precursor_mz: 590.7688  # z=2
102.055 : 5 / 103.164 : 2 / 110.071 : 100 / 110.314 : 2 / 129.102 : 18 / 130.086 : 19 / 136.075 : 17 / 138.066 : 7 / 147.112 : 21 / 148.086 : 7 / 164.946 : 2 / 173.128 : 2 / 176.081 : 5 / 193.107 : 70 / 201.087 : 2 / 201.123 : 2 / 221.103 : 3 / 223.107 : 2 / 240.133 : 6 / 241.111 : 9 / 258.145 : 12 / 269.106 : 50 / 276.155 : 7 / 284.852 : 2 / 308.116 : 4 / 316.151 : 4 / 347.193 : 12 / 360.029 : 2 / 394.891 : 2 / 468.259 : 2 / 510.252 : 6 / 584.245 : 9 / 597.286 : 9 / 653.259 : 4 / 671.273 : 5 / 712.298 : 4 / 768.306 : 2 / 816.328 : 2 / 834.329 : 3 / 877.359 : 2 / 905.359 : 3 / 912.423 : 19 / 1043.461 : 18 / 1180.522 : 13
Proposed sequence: HMSLDTYADK - 90%
Chemical formula: C50H77N13O18S | Error: +0.0 ppm | Bond coverage: 4 of 9 | Order not fixed by the main ion series: S3-D5, T6-D9
Peak labels: {"imm(H)": 110.071, "y1-H2O": 129.102, "y1-NH3": 130.086, "imm(Y)": 136.075, "y1": 147.112, "int. SL-CO": 173.128, "int. SL": 201.123, "a2": 241.111, "b2": 269.106, "y3-NH3": 316.151, "b5": 584.245, "y5": 597.286, "y8": 912.423, "y9": 1043.461, "prec": 1180.522}

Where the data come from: Sample species: Saccharomycopsis capsularis. Conditions of this sample: strain: CBS5638; material: cells; time: 3 days (vegetative growth); medium: YPD agar. Digestion enzyme: trypsin. Spectra were acquired on Q Exactive. These are deconvoluted peaks, so an ion of higher charge, the precursor included, can appear at its 1+ m/z.